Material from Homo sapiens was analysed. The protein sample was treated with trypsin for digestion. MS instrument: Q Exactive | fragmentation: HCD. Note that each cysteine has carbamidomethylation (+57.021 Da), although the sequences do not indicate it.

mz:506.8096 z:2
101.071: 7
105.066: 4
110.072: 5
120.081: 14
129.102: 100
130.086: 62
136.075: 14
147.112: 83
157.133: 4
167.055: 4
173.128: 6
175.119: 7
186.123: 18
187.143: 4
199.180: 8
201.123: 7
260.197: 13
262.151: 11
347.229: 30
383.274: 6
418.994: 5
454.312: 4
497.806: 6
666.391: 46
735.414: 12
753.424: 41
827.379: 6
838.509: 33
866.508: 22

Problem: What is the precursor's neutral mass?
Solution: 1011.605 Da, where the mass equals 2 times (m/z − 1.00728).

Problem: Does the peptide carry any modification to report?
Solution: No reportable modification.

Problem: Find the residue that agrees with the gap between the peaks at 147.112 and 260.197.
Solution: The step is 113.085; leucine or isoleucine (L/I) has residue mass 113.084 and matches it.

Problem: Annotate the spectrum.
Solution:
y1: 147.11
y2: 260.20
y3: 347.23
b3: 383.27
b4: 454.31
b6: 666.39
b7: 753.42
b8: 866.51
y1-H2O: 129.10
y1-NH3: 130.09
b7-H2O: 735.41
a2: 199.18
a8: 838.51
p-H2O++: 497.81
internal SL-CO: 173.13
internal SL: 201.12

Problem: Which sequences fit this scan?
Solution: LIRAPDSLK
P(correct): 0.99